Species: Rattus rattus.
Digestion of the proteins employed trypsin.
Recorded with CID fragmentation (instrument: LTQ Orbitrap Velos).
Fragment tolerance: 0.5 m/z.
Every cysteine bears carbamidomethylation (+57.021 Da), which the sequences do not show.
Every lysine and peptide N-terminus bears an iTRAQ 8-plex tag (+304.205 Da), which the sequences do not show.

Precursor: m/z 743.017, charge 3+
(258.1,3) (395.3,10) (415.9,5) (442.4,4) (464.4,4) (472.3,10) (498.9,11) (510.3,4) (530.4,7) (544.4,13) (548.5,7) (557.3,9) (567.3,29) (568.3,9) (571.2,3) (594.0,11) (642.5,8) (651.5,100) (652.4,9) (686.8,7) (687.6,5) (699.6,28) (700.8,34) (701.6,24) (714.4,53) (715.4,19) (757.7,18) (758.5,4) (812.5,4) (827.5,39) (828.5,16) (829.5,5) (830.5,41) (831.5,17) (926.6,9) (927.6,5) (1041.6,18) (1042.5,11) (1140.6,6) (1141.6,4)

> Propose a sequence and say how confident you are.
HDGSEPCVDVLFGDGYR
Confidence: high, 99%

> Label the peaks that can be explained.
395.3  y3
415.9  b5^2
442.4  b1
510.3  y4
544.4  b7^2
557.3  b2
567.3  y5
568.3  y5 isotope
571.2  y10^2
594.0  b8^2
651.5  b9^2
699.6  y12^2
700.8  b10^2
701.6  b4
714.4  y6
715.4  y6 isotope
757.7  b11^2
812.5  b5-H2O
827.5  y7
828.5  y7 isotope
830.5  b5
831.5  b5 isotope
926.6  y8
927.6  b6
1041.6  y9
1042.5  y9 isotope
1140.6  y10
1141.6  y10 isotope

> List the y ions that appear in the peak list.
y3, y4, y5, y6, y7, y8, y9, y10 and y12.

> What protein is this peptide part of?
Large ribosomal subunit protein mL53 (Mrpl53, B2RYW4, Rattus norvegicus), residues 57 to 73.

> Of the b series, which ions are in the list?
b1, b2, b4, b5, b6, b7, b8, b9, b10 and b11.

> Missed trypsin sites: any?
Missed cleavages: none.